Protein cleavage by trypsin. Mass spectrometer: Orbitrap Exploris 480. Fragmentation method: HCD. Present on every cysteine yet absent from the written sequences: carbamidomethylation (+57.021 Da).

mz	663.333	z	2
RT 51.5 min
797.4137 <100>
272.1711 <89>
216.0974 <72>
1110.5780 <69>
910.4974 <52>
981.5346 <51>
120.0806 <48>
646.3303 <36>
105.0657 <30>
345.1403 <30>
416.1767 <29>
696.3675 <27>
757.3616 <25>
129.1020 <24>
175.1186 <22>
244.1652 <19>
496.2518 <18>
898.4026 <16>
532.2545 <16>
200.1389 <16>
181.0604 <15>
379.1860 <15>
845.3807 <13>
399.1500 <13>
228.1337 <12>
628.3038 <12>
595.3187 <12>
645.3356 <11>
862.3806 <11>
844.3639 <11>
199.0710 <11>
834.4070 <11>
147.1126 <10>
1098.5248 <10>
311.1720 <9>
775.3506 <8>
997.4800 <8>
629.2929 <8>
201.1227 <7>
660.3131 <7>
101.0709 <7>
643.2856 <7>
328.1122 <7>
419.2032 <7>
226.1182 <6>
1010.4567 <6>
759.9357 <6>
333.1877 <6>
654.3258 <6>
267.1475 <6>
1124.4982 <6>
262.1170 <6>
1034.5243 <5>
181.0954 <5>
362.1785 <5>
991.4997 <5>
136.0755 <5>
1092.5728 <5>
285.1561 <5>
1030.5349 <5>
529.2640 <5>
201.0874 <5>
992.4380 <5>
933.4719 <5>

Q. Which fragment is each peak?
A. imm. Q at 101.07 | imm. Y at 136.08 | y1 at 175.12 | b2-NH3 at 199.07 | int(EA) at 201.09 | int(TV) at 201.12 | b2 at 216.10 | b3-NH3 at 328.11 | y3 at 333.19 | b3 at 345.14 | b4-NH3 at 399.15 | b4 at 416.18 | y4 at 496.25 | b5 at 529.26 | y5 at 595.32 | prec-H2O(2+) at 654.33 | y6 at 696.37 | y7 at 797.41 | y8 at 910.50 | y9 at 981.53 | y10-H2O at 1092.57 | y10 at 1110.58

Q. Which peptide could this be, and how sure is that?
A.
- SQEAITTVYSAR, probability 0.90